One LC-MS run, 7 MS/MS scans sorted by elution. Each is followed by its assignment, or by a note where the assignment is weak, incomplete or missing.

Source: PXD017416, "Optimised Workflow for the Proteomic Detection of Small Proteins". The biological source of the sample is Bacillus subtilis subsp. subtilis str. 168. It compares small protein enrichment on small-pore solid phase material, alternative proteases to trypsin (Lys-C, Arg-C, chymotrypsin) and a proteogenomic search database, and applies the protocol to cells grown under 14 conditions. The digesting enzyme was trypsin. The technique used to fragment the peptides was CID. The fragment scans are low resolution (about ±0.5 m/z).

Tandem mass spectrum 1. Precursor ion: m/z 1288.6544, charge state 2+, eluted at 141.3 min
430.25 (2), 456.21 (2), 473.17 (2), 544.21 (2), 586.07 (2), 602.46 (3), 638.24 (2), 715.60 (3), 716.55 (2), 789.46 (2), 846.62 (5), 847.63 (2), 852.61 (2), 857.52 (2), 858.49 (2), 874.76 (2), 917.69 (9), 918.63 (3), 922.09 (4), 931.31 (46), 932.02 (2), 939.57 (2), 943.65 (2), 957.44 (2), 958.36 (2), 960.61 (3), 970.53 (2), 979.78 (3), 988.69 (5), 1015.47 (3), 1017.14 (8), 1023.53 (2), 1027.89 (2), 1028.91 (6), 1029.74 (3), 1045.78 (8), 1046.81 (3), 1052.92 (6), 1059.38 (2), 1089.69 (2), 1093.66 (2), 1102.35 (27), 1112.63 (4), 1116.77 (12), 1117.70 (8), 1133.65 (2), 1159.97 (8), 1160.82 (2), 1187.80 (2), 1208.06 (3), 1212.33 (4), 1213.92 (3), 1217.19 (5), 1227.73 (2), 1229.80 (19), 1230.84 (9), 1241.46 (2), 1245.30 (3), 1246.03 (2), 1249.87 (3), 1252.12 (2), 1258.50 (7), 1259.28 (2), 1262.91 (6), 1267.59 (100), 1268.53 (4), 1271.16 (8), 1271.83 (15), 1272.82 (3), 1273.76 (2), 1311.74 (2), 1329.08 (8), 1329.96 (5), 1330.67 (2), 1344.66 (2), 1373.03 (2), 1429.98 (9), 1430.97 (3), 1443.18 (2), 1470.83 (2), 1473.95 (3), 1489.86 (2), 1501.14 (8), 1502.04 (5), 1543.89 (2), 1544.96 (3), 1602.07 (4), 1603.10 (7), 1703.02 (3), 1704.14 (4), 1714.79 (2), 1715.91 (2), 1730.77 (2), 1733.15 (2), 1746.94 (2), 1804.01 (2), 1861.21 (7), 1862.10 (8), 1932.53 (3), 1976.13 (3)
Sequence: [Carbamyl]-TNDVAGDGTTTATVLAQAMIREGLK
Estimated confidence: 80%
Fragment matches: {"y18++": 931.31, "y22++": 1102.35, "y11": 1229.80, "y10": 1116.77, "y13": 1429.98, "y11 M+1": 1230.84, "y8": 917.69, "y12": 1329.08, "y14": 1501.14, "y10 M+1": 1117.70, "y9": 1045.78, "y20++": 1017.14, "y23++": 1159.97, "y18": 1861.21, "y21++": 1052.92, "y19++": 988.69, "y7": 846.62, "y12 M+1": 1329.96, "y14 M+1": 1502.04, "y15": 1602.07, "y6": 715.60, "y13 M+1": 1430.97, "y19": 1976.13, "y8 M+1": 918.63, "y5": 602.46, "y9 M+1": 1046.81, "y7 M+1": 847.63, "b9-NH3": 857.52}

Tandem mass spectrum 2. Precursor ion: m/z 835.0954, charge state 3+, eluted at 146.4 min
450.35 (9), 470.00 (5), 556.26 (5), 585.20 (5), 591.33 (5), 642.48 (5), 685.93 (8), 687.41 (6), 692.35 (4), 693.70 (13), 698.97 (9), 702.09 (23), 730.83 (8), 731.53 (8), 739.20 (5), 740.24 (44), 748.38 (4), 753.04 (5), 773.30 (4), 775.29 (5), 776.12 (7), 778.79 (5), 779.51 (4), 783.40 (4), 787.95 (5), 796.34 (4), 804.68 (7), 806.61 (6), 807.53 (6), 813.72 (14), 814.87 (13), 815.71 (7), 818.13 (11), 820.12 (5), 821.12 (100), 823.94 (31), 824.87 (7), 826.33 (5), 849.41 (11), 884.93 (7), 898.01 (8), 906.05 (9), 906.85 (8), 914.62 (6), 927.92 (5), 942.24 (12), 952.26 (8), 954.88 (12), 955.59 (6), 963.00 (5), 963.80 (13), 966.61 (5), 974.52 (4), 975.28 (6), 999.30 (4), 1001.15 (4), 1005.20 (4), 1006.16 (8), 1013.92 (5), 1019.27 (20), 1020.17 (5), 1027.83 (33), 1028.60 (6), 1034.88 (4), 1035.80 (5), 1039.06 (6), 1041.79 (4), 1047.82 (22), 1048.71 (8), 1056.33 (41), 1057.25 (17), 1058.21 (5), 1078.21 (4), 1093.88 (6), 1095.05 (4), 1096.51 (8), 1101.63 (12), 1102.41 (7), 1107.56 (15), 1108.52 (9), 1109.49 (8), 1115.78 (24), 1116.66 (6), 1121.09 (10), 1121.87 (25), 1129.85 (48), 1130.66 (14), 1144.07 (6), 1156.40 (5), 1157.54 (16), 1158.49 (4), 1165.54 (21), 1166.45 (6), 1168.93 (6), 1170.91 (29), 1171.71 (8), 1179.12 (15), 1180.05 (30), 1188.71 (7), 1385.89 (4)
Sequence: [Carbamyl]-IRNEIIRATYEFFNNEGFVK
Estimated confidence: 65%
Fragment matches: {"b18++": 1129.85, "b17++": 1056.33, "b16++": 1027.83, "b11++": 702.09, "y19-H2O++": 1165.54, "y6": 693.70, "y9": 1101.63, "y8 or b15-NH3++": 954.88, "b13++": 849.41, "b14++": 906.05, "y4": 450.35, "y7": 807.53}

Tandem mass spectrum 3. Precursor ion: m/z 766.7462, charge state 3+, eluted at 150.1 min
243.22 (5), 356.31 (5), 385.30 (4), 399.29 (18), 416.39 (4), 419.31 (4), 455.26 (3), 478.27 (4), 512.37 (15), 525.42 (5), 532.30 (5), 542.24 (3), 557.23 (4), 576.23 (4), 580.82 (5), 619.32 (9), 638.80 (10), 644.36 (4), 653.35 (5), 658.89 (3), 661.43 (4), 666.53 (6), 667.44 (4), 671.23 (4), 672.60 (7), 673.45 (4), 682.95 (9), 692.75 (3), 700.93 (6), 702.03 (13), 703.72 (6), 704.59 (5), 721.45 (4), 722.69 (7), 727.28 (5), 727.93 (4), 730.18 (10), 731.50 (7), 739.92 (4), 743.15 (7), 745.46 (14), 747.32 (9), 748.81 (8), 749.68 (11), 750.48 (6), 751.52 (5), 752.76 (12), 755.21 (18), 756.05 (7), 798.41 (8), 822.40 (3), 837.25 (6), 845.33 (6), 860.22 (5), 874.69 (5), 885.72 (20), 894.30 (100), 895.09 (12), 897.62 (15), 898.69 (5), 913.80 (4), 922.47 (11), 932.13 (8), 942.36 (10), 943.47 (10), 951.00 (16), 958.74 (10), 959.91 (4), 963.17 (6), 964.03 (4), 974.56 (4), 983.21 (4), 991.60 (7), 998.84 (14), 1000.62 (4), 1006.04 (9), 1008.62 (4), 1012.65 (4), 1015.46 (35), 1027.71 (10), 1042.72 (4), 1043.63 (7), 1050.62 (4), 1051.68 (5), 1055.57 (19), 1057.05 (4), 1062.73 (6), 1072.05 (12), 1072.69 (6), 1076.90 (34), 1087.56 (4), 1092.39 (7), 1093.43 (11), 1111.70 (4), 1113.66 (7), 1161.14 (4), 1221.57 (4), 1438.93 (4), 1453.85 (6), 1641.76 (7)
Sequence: [Carbamyl]-LLEIPSDVTVTLNDNNTVAVK
Estimated confidence: 85%
Protein match: Large ribosomal subunit protein uL6 (rplF, P46898) | Taxon: Bacillus subtilis | Order not shown by the fragments: P5-T9, V10-T11, N15-T17, A19-V20
Fragment matches: {"y17++": 894.30, "y19++": 1015.46, "b20++": 1076.90, "b3": 399.29, "y18++": 951.00, "b4": 512.37, "y7": 745.46, "y20++": 1072.05, "b17++": 942.36, "y19-H2O++": 1006.04, "b18++": 991.60, "y4": 416.39, "y9": 974.56, "y12++": 644.36, "y10": 1087.56, "b13": 1438.93}

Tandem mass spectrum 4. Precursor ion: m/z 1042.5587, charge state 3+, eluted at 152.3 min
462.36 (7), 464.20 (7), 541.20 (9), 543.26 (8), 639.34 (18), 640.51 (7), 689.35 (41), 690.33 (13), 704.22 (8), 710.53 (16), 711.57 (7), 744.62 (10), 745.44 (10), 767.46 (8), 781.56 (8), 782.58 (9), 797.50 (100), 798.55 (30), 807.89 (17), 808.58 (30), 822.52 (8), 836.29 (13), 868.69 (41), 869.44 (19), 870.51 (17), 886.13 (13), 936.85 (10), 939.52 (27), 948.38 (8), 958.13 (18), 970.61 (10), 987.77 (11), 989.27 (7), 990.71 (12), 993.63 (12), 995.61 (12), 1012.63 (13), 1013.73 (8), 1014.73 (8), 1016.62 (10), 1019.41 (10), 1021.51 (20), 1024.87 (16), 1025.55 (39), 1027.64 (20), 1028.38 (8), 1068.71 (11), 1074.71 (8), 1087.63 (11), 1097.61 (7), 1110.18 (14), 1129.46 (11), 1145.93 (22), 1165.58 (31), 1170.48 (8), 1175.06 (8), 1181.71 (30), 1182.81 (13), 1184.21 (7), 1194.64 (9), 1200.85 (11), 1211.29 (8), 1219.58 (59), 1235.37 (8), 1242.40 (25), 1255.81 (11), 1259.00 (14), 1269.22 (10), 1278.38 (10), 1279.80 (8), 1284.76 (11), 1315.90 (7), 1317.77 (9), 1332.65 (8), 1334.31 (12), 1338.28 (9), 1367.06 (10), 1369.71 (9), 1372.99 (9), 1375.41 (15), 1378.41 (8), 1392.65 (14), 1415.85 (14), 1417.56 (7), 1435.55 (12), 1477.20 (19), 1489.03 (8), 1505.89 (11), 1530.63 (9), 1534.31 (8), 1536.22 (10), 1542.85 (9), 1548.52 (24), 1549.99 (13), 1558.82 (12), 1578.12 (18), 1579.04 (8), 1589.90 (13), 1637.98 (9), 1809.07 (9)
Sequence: [Carbamyl]-IGM[Oxidation]TQVFAENGDLIPVTVIEAAPNVVLQK
Estimated confidence: 35%
Fragment matches: {"y7": 797.50, "y23++": 1219.58, "b6": 689.35, "y8": 868.69, "b22++": 1165.58, "y11": 1181.71, "y7 M+1": 798.55, "y9": 939.52, "y22++": 1145.93, "y15": 1578.12, "y21++": 1110.18, "y11 M+1": 1182.81, "b6 M+1": 690.33, "b7": 836.29, "b13": 1435.55, "y10": 1068.71, "b21++": 1129.46, "b9-NH3": 1019.41, "b26++": 1369.71, "y15 M+1": 1579.04, "y25++": 1332.65, "b4": 462.36}

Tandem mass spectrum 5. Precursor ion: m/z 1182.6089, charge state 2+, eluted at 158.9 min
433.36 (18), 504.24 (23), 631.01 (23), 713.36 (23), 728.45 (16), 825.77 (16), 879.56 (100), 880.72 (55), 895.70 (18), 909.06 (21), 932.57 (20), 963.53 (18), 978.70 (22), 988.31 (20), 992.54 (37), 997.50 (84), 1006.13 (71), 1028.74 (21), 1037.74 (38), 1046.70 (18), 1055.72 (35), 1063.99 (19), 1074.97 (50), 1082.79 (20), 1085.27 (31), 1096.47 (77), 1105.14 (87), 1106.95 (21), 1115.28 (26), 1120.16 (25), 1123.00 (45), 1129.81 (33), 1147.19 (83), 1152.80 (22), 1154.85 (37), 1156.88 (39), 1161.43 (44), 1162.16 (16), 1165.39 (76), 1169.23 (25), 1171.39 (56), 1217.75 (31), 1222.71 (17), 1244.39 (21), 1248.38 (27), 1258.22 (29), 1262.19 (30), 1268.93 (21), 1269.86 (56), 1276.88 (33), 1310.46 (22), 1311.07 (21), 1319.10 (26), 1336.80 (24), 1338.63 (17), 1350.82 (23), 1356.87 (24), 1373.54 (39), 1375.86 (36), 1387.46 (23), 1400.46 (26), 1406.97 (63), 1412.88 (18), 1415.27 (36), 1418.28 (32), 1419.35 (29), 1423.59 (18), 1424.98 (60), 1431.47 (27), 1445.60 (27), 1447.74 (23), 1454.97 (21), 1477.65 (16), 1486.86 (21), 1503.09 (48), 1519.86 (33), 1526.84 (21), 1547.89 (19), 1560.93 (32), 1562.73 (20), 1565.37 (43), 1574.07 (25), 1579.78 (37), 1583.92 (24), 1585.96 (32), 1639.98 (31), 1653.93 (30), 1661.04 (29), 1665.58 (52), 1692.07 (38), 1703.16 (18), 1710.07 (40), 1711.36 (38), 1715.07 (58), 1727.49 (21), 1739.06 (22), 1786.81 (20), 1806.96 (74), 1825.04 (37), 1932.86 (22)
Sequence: [Carbamyl]-LVVWNGPMGVFEIDLFAQGTK
Estimated confidence: 35%
Fragment matches: {"y8": 879.56, "b9": 997.50, "b10": 1096.47, "y13": 1424.98, "y8 M+1": 880.72, "y16": 1710.07, "y9": 992.54, "b14-NH3": 1583.92, "y5": 504.24, "y12-NH3": 1350.82, "y11": 1268.93, "y4": 433.36}

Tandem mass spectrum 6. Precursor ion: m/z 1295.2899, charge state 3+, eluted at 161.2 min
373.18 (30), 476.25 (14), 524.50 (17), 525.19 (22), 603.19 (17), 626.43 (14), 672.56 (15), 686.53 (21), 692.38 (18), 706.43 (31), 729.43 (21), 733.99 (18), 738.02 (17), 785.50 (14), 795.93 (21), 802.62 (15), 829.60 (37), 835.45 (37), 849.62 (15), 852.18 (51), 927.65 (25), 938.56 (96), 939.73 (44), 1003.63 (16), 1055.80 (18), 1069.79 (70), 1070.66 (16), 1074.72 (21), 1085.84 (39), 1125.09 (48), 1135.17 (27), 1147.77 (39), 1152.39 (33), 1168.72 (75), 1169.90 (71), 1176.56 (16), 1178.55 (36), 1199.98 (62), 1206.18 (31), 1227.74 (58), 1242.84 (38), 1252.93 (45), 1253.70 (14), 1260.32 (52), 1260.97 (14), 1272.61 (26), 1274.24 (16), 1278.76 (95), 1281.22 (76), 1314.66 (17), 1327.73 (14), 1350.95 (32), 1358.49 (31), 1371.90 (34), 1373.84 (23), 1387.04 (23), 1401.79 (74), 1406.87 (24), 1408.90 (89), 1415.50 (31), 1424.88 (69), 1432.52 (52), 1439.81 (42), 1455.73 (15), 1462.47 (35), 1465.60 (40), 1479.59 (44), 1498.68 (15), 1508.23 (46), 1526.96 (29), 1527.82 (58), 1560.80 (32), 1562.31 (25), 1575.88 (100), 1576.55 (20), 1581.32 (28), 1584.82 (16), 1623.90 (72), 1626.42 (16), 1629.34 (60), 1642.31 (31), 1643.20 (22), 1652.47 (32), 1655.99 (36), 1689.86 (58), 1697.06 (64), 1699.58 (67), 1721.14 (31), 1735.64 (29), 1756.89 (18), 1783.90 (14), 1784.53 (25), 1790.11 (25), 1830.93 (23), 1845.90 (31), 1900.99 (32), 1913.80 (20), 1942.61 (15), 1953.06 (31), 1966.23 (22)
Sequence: no peptide assigned

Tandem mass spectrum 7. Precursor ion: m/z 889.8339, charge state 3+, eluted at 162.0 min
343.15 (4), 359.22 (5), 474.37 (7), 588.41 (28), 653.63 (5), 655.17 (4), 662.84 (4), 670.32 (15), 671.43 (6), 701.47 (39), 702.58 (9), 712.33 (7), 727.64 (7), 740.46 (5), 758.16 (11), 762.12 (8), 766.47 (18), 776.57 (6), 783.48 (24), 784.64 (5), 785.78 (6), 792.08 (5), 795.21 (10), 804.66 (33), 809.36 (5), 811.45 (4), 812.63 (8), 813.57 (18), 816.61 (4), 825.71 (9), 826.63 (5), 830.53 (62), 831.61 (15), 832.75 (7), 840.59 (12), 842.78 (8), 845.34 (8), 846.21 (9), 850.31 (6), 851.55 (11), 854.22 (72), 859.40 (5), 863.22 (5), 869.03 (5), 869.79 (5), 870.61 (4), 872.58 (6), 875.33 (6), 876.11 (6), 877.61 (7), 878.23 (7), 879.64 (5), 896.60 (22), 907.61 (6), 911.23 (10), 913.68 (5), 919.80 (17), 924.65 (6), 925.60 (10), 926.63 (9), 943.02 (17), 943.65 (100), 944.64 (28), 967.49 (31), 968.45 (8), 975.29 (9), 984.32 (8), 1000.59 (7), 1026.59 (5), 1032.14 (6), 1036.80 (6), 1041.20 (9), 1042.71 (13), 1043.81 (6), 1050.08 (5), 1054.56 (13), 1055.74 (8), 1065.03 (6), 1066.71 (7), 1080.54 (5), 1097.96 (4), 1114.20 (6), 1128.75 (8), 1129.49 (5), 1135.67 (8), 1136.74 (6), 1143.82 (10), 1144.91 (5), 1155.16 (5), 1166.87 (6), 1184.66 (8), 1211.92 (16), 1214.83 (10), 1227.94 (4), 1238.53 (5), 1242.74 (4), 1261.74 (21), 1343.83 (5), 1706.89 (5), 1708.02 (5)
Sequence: ALNIEEIIASVK[Carbamyl]EATVLELNDLVK
Estimated confidence: 90%
Protein match: Large ribosomal subunit protein bL12 (rplL, P02394) | Taxon: Bacillus subtilis | Order not shown by the fragments: A1-I4, V23-K24
Fragment matches: {"y8": 943.65, "b16-H2O++": 854.22, "y7": 830.53, "y6": 701.47, "b15-H2O++": 804.66, "b9": 967.49, "y5": 588.41, "y8 M+1": 944.64, "b7": 783.48, "b8": 896.60, "b7-NH3": 766.47, "b15++ or y7-NH3": 813.57, "y17++": 943.02, "b17++": 919.80, "b22++": 1211.92, "y7 M+1": 831.61, "b6": 670.32, "b10": 1054.56, "y9": 1042.71, "y13++": 758.16, "y10": 1143.82, "y8-H2O": 925.60, "y11": 1214.83, "b18-H2O++": 975.29, "y6 M+1": 702.58, "b18++": 984.32, "y20++": 1128.75, "b9 M+1": 968.45, "b11-H2O": 1135.67, "b10 M+1": 1055.74, "y4": 474.37, "b13++": 727.64, "y9 M+1": 1043.81, "b6 M+1": 671.43, "y12": 1343.83, "b7 M+1": 784.64, "b21++": 1155.16, "y10 M+1": 1144.91, "b16++": 863.22}